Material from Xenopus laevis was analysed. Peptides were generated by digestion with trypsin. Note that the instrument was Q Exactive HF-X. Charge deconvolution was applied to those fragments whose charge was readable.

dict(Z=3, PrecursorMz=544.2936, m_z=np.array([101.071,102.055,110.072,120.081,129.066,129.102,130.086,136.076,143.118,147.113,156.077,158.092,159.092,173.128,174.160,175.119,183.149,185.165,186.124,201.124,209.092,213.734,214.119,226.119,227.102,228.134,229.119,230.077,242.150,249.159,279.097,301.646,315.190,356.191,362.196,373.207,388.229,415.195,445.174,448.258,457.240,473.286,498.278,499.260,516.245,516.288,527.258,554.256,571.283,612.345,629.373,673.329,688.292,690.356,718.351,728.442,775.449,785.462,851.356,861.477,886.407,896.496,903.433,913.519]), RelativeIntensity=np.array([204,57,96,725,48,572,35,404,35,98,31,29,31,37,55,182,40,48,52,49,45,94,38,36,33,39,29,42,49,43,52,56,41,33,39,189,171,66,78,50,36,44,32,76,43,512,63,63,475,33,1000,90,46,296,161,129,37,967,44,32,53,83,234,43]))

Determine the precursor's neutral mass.
Neutral mass = 3 × (m/z − 1.00728) = 1629.859 Da.

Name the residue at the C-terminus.
R (arginine).

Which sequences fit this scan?
GGVKDNFQGVLQNVR (firm)

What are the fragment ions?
{"y1 +R": 175.119, "y3 +NV": 388.229, "y4 +Q": 516.288, "y5 +L": 629.373, "y5++": 315.190, "y6 +V": 728.442, "y7 +G": 785.462, "y8 +Q": 913.519, "b3 +GGV": 214.119, "b5 +KD": 457.240, "b6 +N": 571.283, "b7 +F": 718.351, "b9 +QG": 903.433, "y1-NH3": 158.092, "y4-H2O": 498.278, "y4-NH3": 499.260, "y5-NH3": 612.345, "y8-NH3": 896.496, "b6-NH3": 554.256, "b8-NH3++": 415.195, "b9-NH3": 886.407, "a3": 186.124, "a7": 690.356, "int. DN": 230.077, "int. LQ": 242.150, "int. LQN": 356.191, "imm Q": 101.071, "imm F": 120.081}

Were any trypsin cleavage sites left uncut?
The sequence shows 1: after K4.

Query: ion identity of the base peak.
The signal at m/z 629.373 corresponds to y5, namely the last 5 residues (LQNVR), charge 1+.

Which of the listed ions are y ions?
y1, y3, y4, y5, y6, y7 and y8.

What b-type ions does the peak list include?
b3, b5, b6, b7 and b9.